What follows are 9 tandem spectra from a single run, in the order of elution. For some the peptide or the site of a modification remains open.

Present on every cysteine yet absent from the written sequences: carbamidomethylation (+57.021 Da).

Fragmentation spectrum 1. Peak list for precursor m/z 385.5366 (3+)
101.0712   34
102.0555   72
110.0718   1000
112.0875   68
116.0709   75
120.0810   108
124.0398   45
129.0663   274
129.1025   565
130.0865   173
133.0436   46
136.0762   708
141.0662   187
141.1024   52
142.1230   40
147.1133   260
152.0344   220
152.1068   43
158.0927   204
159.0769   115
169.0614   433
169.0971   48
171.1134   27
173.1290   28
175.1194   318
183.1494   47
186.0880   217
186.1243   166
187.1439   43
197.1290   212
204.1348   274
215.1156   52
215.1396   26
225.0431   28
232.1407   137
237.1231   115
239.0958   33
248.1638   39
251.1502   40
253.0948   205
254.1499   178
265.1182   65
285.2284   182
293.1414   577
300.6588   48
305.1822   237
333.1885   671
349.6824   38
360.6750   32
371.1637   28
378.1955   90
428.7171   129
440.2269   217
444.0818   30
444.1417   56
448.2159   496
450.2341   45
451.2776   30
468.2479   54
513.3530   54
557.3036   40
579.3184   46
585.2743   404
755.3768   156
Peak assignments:
- y1, 175.12
- y2, 232.14
- y3, 333.19
- y4, 448.22
- y5, 585.27
- y5^2, 293.14
- y6^2, 349.68
- y7, 755.38
- y7^2, 378.20
- y8^2, 428.72
- b2, 186.09
- y2-17, 215.12
- b2-17, 169.06
- a2, 158.09
- int TG-18, 141.07
- int TG, 159.08
- int GL, 171.11
- int LT-28, 187.14
- int LT-18, 197.13
- int LT, 215.14
- int LH, 251.15
- int HD, 253.09
- Q immonium, 101.07
- H immonium, 110.07
- R-17 immonium, 112.09
Potential peptides:
#1 GQLTGLHDTGR | 0.99
Calculated mass: 1153.5840 Da; Share of listed intensity explained: 55%; Bonds covered: 9 of 10; From protein: Holliday junction branch migration complex subunit RuvA (ruvA, A0AA87NQF9)

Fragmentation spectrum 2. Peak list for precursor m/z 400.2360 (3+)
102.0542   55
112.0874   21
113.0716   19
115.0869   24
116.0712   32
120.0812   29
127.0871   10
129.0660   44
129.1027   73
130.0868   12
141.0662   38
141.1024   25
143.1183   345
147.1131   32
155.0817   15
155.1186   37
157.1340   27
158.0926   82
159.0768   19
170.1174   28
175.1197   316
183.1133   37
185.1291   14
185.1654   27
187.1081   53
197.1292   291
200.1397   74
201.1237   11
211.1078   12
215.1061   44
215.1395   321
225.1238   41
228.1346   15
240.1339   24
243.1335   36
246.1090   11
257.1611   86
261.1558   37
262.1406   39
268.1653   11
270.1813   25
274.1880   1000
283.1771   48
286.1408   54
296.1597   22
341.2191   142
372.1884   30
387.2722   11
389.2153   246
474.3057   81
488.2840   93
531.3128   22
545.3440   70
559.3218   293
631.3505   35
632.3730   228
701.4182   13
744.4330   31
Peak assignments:
- y1, 175.12
- y5, 631.35
- y6, 744.43
- b2, 228.13
- y1-17, 158.09
- b2-17, 211.11
- a2, 200.14
- E immonium, 102.05
- R-17 immonium, 112.09
Potential peptides:
#1 NLNILAEQKR | 0.90
Calculated mass: 1197.6830 Da; Share of listed intensity explained: 13%; Bonds covered: 4 of 9; From protein: Transcriptional repressor (HMPREF9195_01439, A0AA87NLN7)

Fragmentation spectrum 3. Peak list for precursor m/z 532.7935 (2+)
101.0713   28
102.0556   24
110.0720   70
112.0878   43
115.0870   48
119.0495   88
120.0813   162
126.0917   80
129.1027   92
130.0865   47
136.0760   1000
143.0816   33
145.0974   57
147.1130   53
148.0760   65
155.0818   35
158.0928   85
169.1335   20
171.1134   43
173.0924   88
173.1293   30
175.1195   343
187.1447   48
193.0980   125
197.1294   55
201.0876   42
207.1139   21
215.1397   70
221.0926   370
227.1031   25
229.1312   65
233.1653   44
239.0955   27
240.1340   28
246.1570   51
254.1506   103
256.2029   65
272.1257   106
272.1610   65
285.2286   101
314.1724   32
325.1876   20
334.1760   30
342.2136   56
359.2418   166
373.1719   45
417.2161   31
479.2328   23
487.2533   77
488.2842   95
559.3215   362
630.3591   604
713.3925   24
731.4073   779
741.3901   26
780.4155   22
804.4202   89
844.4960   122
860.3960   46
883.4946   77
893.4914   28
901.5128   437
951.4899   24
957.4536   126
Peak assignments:
- y1, 175.12
- y2, 246.16
- y3, 359.24
- y4, 488.28
- y5, 559.32
- y6, 630.36
- y7, 731.41
- y8, 844.50
- y9, 901.51
- b2, 221.09
- b3, 334.18
- y1-17, 158.09
- y2-17, 229.13
- y3-17, 342.21
- y7-18, 713.39
- y9-18, 883.49
- b4-18, 417.22
- a2, 193.10
- int AA-28, 115.09
- int AA, 143.08
- int TA-28, 145.10
- int TA-18, 155.08
- int GL, 171.11
- int TA, 173.09
- int LT-28, 187.14
- int LT-18, 197.13
- int AE, 201.09
- int LT, 215.14
- int GLT-18, 254.15
- int AAE, 272.13
- int GLT, 272.16
- int AEL, 314.17
- int TAAE, 373.17
- E immonium, 102.06
- R-17 immonium, 112.09
- Y immonium, 136.08
Potential peptides:
#1 YGLTAAELAR | 0.99
Calculated mass: 1063.5662 Da; Share of listed intensity explained: 79%; Bonds covered: 9 of 9; From protein: DUF1343 domain-containing protein (HMPREF9195_02020, A0AA87NNL0)

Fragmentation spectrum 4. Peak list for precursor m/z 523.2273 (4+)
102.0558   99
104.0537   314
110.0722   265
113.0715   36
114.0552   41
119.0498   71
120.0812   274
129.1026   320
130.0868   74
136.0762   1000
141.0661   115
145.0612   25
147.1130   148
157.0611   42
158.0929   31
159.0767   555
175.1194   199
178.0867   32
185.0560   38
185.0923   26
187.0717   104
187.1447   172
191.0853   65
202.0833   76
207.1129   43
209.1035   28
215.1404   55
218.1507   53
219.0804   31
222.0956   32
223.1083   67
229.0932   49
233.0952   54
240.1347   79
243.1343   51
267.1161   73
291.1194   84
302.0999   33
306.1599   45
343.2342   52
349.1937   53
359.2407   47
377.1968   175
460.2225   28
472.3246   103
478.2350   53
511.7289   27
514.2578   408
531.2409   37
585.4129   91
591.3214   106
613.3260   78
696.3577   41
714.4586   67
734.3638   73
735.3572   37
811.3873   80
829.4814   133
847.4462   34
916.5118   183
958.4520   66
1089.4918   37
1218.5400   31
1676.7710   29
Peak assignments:
- y1, 175.12
- y2, 306.16
- y3, 377.20
- y4, 514.26
- y5, 613.33
- y8^2, 511.73
- b2, 187.07
- y1-17, 158.09
- y6-64, 696.36
- y7-64, 811.39
- y8-64, 958.45
- y9-64, 1089.49
- y10-64, 1218.54
- a2, 159.08
- int SN, 202.08
- int HA, 209.10
- E immonium, 102.06
- M immonium, 104.05
- H immonium, 110.07
- F immonium, 120.08
- Y immonium, 136.08
Potential peptides:
#1 DAYSNEKEMFDM(+15.99)VHAMR | 0.75
#2 DAYSNEKEM(+15.99)FDMVHAMR | 0.10
Positional isomers that this scan does not fully resolve.
From protein: Fructose-bisphosphate aldolase class 1 (fda, A0AA87NQC8)

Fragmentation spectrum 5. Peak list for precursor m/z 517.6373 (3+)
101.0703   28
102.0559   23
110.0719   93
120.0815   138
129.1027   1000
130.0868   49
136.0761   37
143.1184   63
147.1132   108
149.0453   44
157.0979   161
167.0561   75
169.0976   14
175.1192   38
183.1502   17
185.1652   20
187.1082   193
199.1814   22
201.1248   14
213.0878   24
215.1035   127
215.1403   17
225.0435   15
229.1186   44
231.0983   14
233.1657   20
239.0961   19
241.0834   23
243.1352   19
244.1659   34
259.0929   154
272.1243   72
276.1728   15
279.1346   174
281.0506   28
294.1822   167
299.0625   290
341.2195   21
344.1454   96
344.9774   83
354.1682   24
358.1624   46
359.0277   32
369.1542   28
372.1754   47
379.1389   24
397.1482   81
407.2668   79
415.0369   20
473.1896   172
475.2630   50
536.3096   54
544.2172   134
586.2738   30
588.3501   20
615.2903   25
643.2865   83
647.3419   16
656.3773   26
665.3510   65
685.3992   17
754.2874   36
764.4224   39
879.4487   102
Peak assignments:
- y1, 147.11
- y2, 244.17
- y6, 656.38
- b3, 341.22
- y1-18, 129.10
- y1-17, 130.09
- a2, 185.17
- Q immonium, 101.07
Potential peptides:
#1 VLQLLNDVGIQNPK | 0.90
Calculated mass: 1549.8828 Da; Share of listed intensity explained: 27%; Bonds covered: 4 of 13; From protein: Oligopeptide/dipeptide ABC transporter, ATP-binding protein domain (HMPREF9195_01697, A0AA87TFU5)
Looks chimeric with: GVDVEELFK (2+), giving b2 157.10, b3 272.12, y2 294.18, y3 407.27, y4 536.31, y5 665.35, y6 764.42, y7 879.45

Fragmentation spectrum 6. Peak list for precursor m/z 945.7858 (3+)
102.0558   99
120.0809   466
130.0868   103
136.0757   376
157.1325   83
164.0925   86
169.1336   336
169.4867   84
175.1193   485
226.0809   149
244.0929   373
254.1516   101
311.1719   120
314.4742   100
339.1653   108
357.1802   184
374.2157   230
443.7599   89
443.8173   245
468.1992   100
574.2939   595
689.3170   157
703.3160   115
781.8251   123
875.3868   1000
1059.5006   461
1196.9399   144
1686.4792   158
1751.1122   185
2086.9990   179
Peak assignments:
- y1, 175.12
- y3, 374.22
- y5, 574.29
- y6, 689.32
- y8, 875.39
- y10, 1059.50
- b2, 244.09
- b3, 357.18
- b2-18, 226.08
- b3-18, 339.17
- a1, 102.06
- int GPV, 254.15
- Y immonium, 136.08
Potential peptides:
#1 ENIYAEAGMGCTGPVILLAGEDAEQAR | 0.90
Calculated mass: 2834.3215 Da; Share of listed intensity explained: 61%; Bonds covered: 8 of 26; From protein: Glycine reductase (HMPREF9195_01245, A0AA87NS86)

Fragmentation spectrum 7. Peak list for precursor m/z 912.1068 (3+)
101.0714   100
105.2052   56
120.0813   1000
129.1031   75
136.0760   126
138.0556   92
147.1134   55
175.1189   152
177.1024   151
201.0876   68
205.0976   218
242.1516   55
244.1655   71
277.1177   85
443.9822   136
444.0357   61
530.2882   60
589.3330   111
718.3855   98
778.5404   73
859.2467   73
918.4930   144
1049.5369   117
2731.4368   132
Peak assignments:
- y1, 175.12
- y5, 589.33
- y6, 718.39
- y8, 918.49
- y9, 1049.54
- b2, 205.10
- a2, 177.10
- int AE, 201.09
- int FE, 277.12
- F immonium, 120.08
- Y immonium, 136.08
Potential peptides:
#1 GFESVSAEISM(+15.99)VPATYMSLEAETIR | 0.85
Calculated mass: 2733.2877 Da; Share of listed intensity explained: 69%; Bonds covered: 6 of 24; From protein: Probable transcriptional regulatory protein HMPREF9195_01313 (HMPREF9195_01313, A0AA87TEU5)

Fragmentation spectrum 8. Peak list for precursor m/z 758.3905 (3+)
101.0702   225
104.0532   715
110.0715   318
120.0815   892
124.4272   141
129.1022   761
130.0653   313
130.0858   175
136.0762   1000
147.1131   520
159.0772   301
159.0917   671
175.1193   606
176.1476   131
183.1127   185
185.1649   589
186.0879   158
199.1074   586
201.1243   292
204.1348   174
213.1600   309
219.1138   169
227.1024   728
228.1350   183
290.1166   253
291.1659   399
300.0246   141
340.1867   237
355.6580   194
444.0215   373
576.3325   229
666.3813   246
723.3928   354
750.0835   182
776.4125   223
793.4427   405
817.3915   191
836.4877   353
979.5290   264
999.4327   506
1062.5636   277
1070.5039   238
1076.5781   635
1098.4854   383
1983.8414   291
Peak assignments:
- y1, 147.11
- y2, 204.13
- y3, 291.17
- y6, 576.33
- y7, 723.39
- y8, 836.49
- y10, 1062.56
- b2, 159.08
- b3, 290.12
- b9, 999.43
- b10, 1098.49
- y1-18, 129.10
- y1-17, 130.09
- int LPE, 340.19
- Q immonium, 101.07
- M immonium, 104.05
- H immonium, 110.07
- F immonium, 120.08
Potential peptides:
#1 TGMLSEHQDVLPELFTALSGK | 0.99
Calculated mass: 2272.1409 Da; Share of listed intensity explained: 43%; Bonds covered: 11 of 20; From protein: Selenium-dependent molybdenum hydroxylase 1 (HMPREF9195_00863, A0AA87NTT9)

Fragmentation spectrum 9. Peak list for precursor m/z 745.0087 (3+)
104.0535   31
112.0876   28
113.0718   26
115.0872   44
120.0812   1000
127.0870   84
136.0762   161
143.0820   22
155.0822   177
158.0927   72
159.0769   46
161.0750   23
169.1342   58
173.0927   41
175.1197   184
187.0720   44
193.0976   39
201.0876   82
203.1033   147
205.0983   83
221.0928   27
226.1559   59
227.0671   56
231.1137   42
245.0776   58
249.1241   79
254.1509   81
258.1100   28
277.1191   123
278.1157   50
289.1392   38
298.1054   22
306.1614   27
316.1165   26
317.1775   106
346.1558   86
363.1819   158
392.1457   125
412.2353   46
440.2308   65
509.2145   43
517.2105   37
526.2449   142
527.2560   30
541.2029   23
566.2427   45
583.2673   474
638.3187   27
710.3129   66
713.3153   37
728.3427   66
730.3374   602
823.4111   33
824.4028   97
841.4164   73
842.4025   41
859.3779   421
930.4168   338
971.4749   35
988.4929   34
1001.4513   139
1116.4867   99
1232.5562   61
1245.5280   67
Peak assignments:
- y1, 175.12
- y2, 306.16
- y3, 363.18
- y4, 526.24
- y5, 583.27
- y6, 730.34
- y7, 859.38
- y8, 930.42
- y9, 1001.45
- y10, 1116.49
- y11, 1245.53
- b2, 155.08
- b3, 254.15
- b4, 440.23
- b5, 527.26
- b7, 728.34
- b8, 841.42
- b9, 988.49
- b11, 1232.56
- y1-17, 158.09
- y3-17, 346.16
- y4-17, 509.21
- y5-17, 566.24
- y6-17, 713.32
- b8-18, 823.41
- b8-17, 824.40
- b9-17, 971.47
- a2, 127.09
- a3, 226.16
- a4, 412.24
- int AA-28, 115.09
- int AA, 143.08
- int DA-28, 159.08
- int AE-28, 173.09
- int DA, 187.07
- int GY-28, 193.10
- int AE, 201.09
- int FG, 205.10
- int GY, 221.09
- int ED-18, 227.07
- int ED, 245.08
- int FE-28, 249.12
- int DAA, 258.11
- int FE, 277.12
- int GYG, 278.12
- int EDA-18, 298.11
- int EDA, 316.12
- int FED, 392.15
- M immonium, 104.05
- R-17 immonium, 112.09
- F immonium, 120.08
- Y immonium, 136.08
Potential peptides:
#1 GPVWSNSLFEDAAEFGYGMR | 0.99
Calculated mass: 2231.9946 Da; Share of listed intensity explained: 91%; Bonds covered: 17 of 19; From protein: Pyruvate:ferredoxin (Flavodoxin) oxidoreductase (HMPREF9195_00206, A0AA87NRN2)

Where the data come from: Sample conditions: material: cell pellet. Digest: trypsin. Instrument of acquisition: Q Exactive.